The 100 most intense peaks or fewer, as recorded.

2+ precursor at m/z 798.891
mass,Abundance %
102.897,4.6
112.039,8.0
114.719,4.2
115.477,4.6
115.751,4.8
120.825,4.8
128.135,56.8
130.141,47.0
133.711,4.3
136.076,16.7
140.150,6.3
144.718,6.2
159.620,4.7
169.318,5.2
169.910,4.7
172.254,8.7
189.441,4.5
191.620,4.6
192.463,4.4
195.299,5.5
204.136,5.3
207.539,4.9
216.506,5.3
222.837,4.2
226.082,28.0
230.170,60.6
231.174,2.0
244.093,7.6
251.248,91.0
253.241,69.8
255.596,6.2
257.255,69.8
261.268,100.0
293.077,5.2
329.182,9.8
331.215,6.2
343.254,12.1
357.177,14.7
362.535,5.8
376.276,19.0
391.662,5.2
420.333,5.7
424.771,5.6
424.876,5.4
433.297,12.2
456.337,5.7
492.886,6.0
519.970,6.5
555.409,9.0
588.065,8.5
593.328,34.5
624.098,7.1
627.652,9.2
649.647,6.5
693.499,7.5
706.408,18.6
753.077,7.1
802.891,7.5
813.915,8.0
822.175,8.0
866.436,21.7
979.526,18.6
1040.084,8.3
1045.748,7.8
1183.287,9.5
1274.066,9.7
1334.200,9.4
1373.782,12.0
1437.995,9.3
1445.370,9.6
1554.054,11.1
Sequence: [Acetyl]-SNLC[Carbamidomethyl]TLC[Carbamidomethyl]IC[Carbamidomethyl]GK[TMT6plex]
Reliability: very strong
PTMs: acetylation on the N-terminus, carbamidomethylation on C4, carbamidomethylation on C7, carbamidomethylation on C9 and a TMT 6/10/11-plex tag on K11
Intensity explained: 33%
Bonds covered: 8 of 10
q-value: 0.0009
Taxon: Mytilus galloprovincialis
Residues the ladder does not order: S1-N2, C4-T5
Peak annotations:
* 128.135 = tag reporter
* 130.141 = tag reporter
* 226.082 = b2-H2O
* 230.170 = cleaved tag
* 231.174 = cleaved tag isotope
* 244.093 = b2
* 329.182 = a3
* 357.177 = b3
* 376.276 = y1
* 433.297 = y2
* 593.328 = y3
* 706.408 = y4
* 866.436 = y5
* 979.526 = y6

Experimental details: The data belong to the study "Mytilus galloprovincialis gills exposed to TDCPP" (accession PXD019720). Organism(s): Mytilus galloprovincialis. Experimental condition: run type: fraction series; material: gills; mixed conditions: control, solvent control (acetone) and TDCPP 10 µg/L at 7 and 28 days; extract: high pH reversed-phase peptide fraction; fraction: fraction 5. Protease: trypsin. Analysis was carried out on LTQ Orbitrap Elite.